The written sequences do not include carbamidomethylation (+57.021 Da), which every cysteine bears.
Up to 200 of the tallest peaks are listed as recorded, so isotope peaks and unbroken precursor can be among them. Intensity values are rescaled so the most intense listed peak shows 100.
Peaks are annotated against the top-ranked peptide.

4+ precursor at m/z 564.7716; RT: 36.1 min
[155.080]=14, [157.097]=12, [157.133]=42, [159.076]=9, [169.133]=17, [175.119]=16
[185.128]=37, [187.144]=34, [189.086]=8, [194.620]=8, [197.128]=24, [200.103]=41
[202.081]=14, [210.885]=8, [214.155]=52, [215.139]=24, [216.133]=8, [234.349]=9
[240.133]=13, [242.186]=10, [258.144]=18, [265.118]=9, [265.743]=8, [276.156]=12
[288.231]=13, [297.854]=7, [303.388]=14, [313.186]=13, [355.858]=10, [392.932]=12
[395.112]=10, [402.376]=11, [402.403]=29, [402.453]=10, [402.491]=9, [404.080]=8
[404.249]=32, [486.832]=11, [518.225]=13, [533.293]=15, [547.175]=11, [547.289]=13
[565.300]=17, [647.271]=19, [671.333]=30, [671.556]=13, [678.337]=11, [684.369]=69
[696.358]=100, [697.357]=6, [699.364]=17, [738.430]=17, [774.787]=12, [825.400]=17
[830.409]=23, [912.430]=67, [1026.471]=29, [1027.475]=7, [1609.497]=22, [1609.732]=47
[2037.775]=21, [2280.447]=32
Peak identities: {"276.156": "y2 +EK", "404.249": "y3 +K", "533.293": "y4 +E", "696.358": "y5 +Y", "825.400": "y6 +E", "912.430": "y7 +S", "1026.471": "y8 +N", "185.128": "b2 +IA", "313.186": "b3 +Q", "258.144": "y2-H2O", "157.133": "a2", "518.225": "int. KEEM", "697.357": "y5 isotope", "1027.475": "y8 isotope"}
Possible peptides:
- IAQIKEEMEASNSEYEKEK, probability 99%
Modified residues: none; Elemental formula: C95H154N24O37S; Theoretical neutral mass: 2255.0627 Da; Backbone bonds with an ion: 9 of 18; Order taken from the database: I1-A2, I4-S11, E18-K19

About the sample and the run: Origin (species): Schistosoma mansoni. Sample details: material: esophageal fragment of adult worm; time: adult, 45 days after mouse infection. Proteins were digested with trypsin. The instrument used was Q Exactive HF.